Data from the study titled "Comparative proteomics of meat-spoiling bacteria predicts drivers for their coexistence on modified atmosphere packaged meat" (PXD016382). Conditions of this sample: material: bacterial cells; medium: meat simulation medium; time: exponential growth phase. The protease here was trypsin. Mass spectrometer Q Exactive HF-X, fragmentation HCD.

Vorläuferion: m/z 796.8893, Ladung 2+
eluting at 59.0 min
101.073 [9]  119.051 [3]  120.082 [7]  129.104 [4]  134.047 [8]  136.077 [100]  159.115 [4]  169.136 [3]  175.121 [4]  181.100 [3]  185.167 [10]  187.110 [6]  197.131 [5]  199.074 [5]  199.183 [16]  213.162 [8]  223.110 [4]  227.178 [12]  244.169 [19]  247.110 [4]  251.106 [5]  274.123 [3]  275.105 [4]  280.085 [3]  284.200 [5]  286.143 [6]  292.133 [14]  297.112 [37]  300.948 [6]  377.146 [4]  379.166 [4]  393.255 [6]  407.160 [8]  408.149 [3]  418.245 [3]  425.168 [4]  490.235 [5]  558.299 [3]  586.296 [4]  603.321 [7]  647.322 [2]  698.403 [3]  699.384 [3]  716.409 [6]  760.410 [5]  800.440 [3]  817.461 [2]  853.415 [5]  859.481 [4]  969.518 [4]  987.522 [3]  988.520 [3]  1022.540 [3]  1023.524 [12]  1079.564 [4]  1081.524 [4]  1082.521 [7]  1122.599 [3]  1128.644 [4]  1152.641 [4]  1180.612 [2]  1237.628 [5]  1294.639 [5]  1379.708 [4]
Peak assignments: imm(Y) (136.077); y2 (297.112); a2 (199.183); internal YQ (292.133); b2 (227.178); imm(Q) (101.073); y3-H2O (407.160); y1 (134.047); b5 (603.321); imm(F) (120.082); b6 (716.409); internal IFDN (490.235); internal SY (251.106); internal SY-CO (223.110); internal SYQ (379.166); b5-NH3 (586.296); y3 (425.168); b6-NH3 (699.384); b6-H2O (698.403); b9-NH3 (988.520); y3-NH3 (408.149); b9-H2O (987.522); b7 (817.461)
Assignment: LIFDNLTTSYQYD
Assignment confidence: 99%
Precursor mass error: +14.7 ppm | Bonds covered: 7 of 12 | Protein: Aldehyde-alcohol dehydrogenase (adhE, A0AB35G039) | Location: 716-728 | Precursor neutral mass: 1591.764 Da | Termini: one end was not made by the enzyme | Residues whose order the peaks leave open: F3-N5, T8-Y10